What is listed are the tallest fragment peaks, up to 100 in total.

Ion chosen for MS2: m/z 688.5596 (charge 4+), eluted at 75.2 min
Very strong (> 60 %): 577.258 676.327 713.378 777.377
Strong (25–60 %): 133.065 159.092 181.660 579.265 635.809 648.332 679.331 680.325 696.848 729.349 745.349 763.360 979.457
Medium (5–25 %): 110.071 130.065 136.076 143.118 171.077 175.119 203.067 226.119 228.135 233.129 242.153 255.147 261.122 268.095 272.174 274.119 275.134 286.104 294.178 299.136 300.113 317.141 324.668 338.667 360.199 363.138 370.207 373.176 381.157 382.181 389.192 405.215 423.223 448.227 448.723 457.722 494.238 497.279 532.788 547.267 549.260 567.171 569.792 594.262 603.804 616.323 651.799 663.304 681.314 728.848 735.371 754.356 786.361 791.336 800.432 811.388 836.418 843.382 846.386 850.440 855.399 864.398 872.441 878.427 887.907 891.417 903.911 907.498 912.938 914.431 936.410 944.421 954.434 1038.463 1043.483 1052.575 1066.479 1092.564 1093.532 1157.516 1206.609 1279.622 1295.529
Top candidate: C(cam)RPYVSTDSNDWLNEHPGMAVM(ox)R
P(correct): 55%
Also possible: C(cam)RPYVSTDSNDWLNEHPGM(ox)AVMR [45%]
Positional isomers that this scan does not fully resolve.
Protein: ESX-5 secretion-associated protein EspG5 (espG5, O53943); Location: 35-57; Protein's organism: Mycobacterium tuberculosis; Measured neutral mass: 2750.209 Da
Ions assigned under the best match: y1 = 175.119; y6 = 680.325; y7 = 777.377; y7^2 = 389.192; y8 = 914.431; y8^2 = 457.722; y9 = 1043.483; y10 = 1157.516; y10^2 = 579.265; y11^2 = 635.809; y12^2 = 728.848; y13^2 = 786.361; y14^2 = 843.382; y16^2 = 944.421; y18^2 = 1038.463; b2 = 317.141; b4 = 577.258; b5 = 676.327; b5^2 = 338.667; b6 = 763.360; b6^2 = 382.181; b7 = 864.398; b9 = 1066.479; b11 = 1295.529; y6-CH4SO = 616.323; y6-NH3 = 663.304; y7-CH4SO = 713.378; y8-CH4SO = 850.440; y10-CH4SO = 1093.532; y10-CH4SO^2 = 547.267; y11-CH4SO = 1206.609; y11-CH4SO^2 = 603.804; y12-CH4SO^2 = 696.848; y14-CH4SO^2 = 811.388; b2-NH3 = 300.113; b6-H2O = 745.349; b6-H2O^2 = 373.176; b7-H2O = 846.386; a4 = 549.260; a5 = 648.332; internal-DS = 203.067; internal-LN = 228.135; internal-PY-CO = 233.129; internal-PY = 261.122; internal-LNEH = 494.238; immonium H = 110.071; immonium Y = 136.076; immonium W = 159.092; y12^2 M+1 = 729.349

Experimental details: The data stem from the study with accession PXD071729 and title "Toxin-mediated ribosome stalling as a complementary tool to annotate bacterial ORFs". The material is from Mycobacterium tuberculosis H37Rv. The study uses induction of the ribosome-stalling toxin VapC4 in Mycobacterium tuberculosis to find newly synthesized proteins and help annotate open reading frames. A vapC4 expression plasmid was induced (or not) with anhydrotetracycline in a parental strain and a vapBC4 deletion strain, and nascent proteins were labelled and enriched. Enzymatic digestion was performed using trypsin. MS used: Orbitrap Eclipse.